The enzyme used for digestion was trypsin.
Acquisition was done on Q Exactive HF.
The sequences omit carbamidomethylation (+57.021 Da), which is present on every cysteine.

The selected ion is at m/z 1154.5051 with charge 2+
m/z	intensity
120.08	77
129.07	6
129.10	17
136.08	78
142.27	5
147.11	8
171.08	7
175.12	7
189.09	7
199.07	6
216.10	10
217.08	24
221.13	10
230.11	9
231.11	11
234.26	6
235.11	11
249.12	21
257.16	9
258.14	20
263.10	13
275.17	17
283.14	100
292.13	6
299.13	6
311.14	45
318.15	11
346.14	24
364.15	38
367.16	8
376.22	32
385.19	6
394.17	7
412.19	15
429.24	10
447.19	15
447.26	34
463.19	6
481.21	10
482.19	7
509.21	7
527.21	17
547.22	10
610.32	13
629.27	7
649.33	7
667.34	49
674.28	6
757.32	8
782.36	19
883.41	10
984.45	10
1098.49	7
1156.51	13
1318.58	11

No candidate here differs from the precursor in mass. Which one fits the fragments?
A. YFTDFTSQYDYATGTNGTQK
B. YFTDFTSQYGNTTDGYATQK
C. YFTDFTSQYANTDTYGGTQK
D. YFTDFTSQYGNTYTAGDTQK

(B)
Matched b and y ions stand at 8 for A, 15 for B, 8 for C and 11 for D.

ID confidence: near certain, 99%
Peak labels: 147.11: y1; 275.17: y2; 376.22: y3; 447.26: y4; 610.32: y5; 667.34: y6; 782.36: y7; 883.41: y8; 984.45: y9; 1098.49: y10; 1318.58: y12; 311.14: b2; 412.19: b3; 527.21: b4; 674.28: b5; 129.10: y1-H2O; 257.16: y2-H2O; 258.14: y2-NH3; 429.24: y4-H2O; 649.33: y6-H2O; 394.17: b3-H2O; 509.21: b4-H2O; 757.32: b6-H2O; 283.14: a2; 171.08: TS-H2O internal; 189.09: TS internal; 199.07: TD-H2O internal; 216.10: SQ internal; 217.08: TD internal; 221.13: FT-CO internal; 230.11: TQ internal; 231.11: FT-H2O internal; 235.11: YA internal; 249.12: FT internal; 263.10: DF internal; 292.13: QY internal; 346.14: FTD-H2O internal; 364.15: FTD internal; 463.19: QYGN internal; 120.08: imm F; 136.08: imm Y